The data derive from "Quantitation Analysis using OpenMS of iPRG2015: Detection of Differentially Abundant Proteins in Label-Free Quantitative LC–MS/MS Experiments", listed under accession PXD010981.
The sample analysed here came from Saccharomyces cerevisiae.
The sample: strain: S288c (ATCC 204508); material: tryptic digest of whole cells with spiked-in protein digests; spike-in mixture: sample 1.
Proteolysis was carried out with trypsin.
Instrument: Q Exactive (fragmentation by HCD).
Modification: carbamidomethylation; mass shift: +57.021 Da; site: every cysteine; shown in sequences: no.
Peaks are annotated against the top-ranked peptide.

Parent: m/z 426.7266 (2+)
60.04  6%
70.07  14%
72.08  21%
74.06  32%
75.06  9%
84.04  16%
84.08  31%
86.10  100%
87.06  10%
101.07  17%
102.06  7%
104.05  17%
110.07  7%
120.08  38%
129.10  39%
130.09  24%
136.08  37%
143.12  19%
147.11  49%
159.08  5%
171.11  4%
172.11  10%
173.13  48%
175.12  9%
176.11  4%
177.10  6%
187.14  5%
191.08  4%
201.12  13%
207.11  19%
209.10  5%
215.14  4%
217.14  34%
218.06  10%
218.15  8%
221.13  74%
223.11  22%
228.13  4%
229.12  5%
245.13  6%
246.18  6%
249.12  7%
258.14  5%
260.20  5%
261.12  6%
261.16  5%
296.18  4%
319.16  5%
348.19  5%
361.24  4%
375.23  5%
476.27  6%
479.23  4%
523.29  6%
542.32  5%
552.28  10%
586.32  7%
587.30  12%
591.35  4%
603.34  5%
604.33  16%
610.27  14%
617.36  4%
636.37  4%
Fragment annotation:
147.11  y1
260.20  y2
361.24  y3
476.27  y4
604.33  y5
249.12  b2
129.10  y1-H2O
130.09  y1-NH3
586.32  y5-H2O
587.30  y5-NH3
74.06  a1
221.13  a2
84.04  immonium Q-NH3
84.08  immonium K-NH3
86.10  immonium L/I
101.07  immonium Q
120.08  immonium F
Proposed peptide: TFQDTLK
Reliability: secure
Could also be: none
Mods: none; Chemical formula: C38H61N9O13; Calculated monoisotopic mass: 851.4389 Da; Precursor mass error: -0.3 ppm; Matched intensity: 50%; Cleavages seen: 5 of 6; Protein: Exocyst complex component SEC6 (SEC6, P32844); Taxon: Saccharomyces cerevisiae; Measured neutral mass: 851.439 Da; Residues the ladder does not order: T1-F2